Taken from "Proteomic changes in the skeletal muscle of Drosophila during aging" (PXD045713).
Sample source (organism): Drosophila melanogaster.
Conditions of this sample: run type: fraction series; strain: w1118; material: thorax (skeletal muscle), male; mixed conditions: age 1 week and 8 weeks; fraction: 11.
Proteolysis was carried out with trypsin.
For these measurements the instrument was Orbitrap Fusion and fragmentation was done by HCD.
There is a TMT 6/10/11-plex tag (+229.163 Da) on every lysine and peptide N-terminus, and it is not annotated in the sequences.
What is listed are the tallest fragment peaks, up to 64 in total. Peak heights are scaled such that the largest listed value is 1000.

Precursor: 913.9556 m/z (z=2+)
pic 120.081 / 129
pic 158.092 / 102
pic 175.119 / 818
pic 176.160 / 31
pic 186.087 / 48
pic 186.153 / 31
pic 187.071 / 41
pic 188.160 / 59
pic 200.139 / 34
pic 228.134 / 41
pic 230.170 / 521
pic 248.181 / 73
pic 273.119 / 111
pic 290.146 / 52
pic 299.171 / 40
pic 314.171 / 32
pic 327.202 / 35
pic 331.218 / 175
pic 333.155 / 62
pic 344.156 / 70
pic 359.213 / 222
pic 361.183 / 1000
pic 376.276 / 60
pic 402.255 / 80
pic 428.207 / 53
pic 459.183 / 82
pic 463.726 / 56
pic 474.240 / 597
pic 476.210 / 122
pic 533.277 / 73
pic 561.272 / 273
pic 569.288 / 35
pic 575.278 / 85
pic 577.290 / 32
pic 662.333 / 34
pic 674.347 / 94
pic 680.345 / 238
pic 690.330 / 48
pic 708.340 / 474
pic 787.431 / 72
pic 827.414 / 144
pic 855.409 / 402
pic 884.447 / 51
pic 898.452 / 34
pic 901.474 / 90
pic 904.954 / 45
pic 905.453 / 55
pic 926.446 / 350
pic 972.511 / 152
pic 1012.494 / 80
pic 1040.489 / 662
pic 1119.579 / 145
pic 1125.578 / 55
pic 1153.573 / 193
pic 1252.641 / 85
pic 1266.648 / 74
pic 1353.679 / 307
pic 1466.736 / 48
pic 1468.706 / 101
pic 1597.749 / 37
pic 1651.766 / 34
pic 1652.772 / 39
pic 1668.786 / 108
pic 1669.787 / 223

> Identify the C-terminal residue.
It is arginine (R).

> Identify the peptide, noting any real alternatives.
EDSFFANIVVDADR [confident, 99%]

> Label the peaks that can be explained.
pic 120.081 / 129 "imm F"
pic 158.092 / 102 "y(1)-NH3"
pic 175.119 / 818 "y(1)"
pic 176.160 / 31 "?"
pic 186.087 / 48 "int. AN"
pic 186.153 / 31 "?"
pic 187.071 / 41 "int. DA"
pic 188.160 / 59 "?"
pic 200.139 / 34 "int. NI-CO"
pic 228.134 / 41 "int. NI"
pic 230.170 / 521 "tag ion"
pic 248.181 / 73 "?"
pic 273.119 / 111 "y(2)-NH3"
pic 290.146 / 52 "y(2)"
pic 299.171 / 40 "int. ANI"
pic 314.171 / 32 "int. VVD"
pic 327.202 / 35 "int. NIV"
pic 331.218 / 175 "a(1)"
pic 333.155 / 62 "int. FAN"
pic 344.156 / 70 "y(3)-NH3"
pic 359.213 / 222 "b(1)"
pic 361.183 / 1000 "y(3)"
pic 376.276 / 60 "?"
pic 402.255 / 80 "?"
pic 428.207 / 53 "?"
pic 459.183 / 82 "y(4)-NH3"
pic 463.726 / 56 "?"
pic 474.240 / 597 "b(2)"
pic 476.210 / 122 "y(4)"
pic 533.277 / 73 "a(3)"
pic 561.272 / 273 "b(3)"
pic 569.288 / 35 "?"
pic 575.278 / 85 "y(5)"
pic 577.290 / 32 "?"
pic 662.333 / 34 "?"
pic 674.347 / 94 "y(6)"
pic 680.345 / 238 "a(4)"
pic 690.330 / 48 "b(4)-H2O"
pic 708.340 / 474 "b(4)"
pic 787.431 / 72 "y(7)"
pic 827.414 / 144 "a(5)"
pic 855.409 / 402 "b(5)"
pic 884.447 / 51 "y(8)-NH3"
pic 898.452 / 34 "a(6)"
pic 901.474 / 90 "y(8)"
pic 904.954 / 45 "precursor-H2O²⁺"
pic 905.453 / 55 "precursor-NH3²⁺"
pic 926.446 / 350 "b(6)"
pic 972.511 / 152 "y(9)"
pic 1012.494 / 80 "a(7)"
pic 1040.489 / 662 "b(7)"
pic 1119.579 / 145 "y(10)"
pic 1125.578 / 55 "a(8)"
pic 1153.573 / 193 "b(8)"
pic 1252.641 / 85 "b(9)"
pic 1266.648 / 74 "y(11)"
pic 1353.679 / 307 "y(12)"
pic 1466.736 / 48 "b(11)"
pic 1468.706 / 101 "y(13)"
pic 1597.749 / 37 "?"
pic 1651.766 / 34 "?"
pic 1652.772 / 39 "?"
pic 1668.786 / 108 "?"
pic 1669.787 / 223 "?"

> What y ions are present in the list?
y1, y2, y3, y4, y5, y6, y7, y8, y9, y10, y11, y12 and y13.

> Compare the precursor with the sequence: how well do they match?
The calculated m/z is 913.9597, so the error is -4.5 ppm.

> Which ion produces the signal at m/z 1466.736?
Assignment for m/z 1466.736: b(11), i.e. the first 11 residues (EDSFFANIVVD), charge 1+.

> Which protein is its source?
Protein yellow (yellow-c, Q9VJQ3), residues 206 to 219.